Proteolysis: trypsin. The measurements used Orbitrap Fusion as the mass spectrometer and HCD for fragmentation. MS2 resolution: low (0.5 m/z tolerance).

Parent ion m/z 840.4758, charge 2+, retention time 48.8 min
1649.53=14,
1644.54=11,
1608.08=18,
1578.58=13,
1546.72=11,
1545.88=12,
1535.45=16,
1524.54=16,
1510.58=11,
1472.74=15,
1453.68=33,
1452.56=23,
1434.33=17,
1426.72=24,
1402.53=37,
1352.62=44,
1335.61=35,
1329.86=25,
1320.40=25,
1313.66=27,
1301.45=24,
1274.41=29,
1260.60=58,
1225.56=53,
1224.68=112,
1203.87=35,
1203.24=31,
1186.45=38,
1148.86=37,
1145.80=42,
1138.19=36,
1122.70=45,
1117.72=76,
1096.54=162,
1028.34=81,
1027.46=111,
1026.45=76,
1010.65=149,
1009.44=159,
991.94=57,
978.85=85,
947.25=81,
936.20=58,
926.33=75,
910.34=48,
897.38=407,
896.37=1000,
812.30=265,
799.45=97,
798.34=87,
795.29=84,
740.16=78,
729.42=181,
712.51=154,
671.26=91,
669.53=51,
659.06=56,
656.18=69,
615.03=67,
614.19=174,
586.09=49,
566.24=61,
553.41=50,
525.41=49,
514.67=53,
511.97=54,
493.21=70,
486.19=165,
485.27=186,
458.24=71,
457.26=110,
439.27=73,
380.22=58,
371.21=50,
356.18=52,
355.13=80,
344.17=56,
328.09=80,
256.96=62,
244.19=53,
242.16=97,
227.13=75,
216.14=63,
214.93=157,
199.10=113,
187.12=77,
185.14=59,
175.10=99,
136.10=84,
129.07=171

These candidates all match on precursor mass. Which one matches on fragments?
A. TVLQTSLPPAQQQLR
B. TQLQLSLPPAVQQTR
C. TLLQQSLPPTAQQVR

Answer: C

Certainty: very strong, 99%
Peak labels: y1 = 175.10, a2 = 187.12, b2 = 214.93, b3 = 328.09, b4-NH3 = 439.27, b5-H2O = 566.24, b6 = 671.26, y7 = 799.45, y8 = 896.37, y8 isotope = 897.38, y9 = 1009.44, y10 = 1096.54, y11 = 1224.68, y11 isotope = 1225.56, b12-H2O = 1260.60, y12-NH3 = 1335.61, y12 = 1352.62